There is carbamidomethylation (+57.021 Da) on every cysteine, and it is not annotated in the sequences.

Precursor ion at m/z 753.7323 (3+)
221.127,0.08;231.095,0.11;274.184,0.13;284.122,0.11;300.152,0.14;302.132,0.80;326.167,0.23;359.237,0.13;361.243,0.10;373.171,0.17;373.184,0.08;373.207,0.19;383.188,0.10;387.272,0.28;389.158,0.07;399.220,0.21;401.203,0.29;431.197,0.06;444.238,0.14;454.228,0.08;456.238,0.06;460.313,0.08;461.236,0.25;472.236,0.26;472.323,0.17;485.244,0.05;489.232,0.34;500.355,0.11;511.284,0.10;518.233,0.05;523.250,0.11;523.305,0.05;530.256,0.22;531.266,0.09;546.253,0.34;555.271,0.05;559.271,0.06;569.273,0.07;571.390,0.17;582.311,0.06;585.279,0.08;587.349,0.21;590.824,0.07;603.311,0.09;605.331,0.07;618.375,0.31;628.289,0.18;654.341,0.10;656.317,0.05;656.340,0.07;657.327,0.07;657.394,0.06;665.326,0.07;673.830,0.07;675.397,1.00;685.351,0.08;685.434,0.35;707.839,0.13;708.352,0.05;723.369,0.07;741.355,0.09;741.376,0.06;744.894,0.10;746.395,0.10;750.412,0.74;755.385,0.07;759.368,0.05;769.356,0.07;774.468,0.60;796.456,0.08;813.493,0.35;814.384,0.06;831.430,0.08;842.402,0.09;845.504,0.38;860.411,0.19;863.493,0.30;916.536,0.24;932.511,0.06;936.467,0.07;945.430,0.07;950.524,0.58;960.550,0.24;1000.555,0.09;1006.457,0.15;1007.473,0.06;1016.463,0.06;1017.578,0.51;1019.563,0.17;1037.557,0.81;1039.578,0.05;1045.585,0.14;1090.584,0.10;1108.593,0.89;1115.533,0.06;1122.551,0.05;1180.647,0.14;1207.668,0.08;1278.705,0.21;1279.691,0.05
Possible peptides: unidentified
Neutral mass: 2258.175 Da

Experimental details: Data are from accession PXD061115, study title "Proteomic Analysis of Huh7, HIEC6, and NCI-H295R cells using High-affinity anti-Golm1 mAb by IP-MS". The sample material stems from Homo sapiens. The sample: strain: NCI-H295R; treatment: control IgG pull-down; extract: immunoprecipitation. Proteolytic enzyme: trypsin. Mass spectrometer: Bruker Daltonics timsTOF series.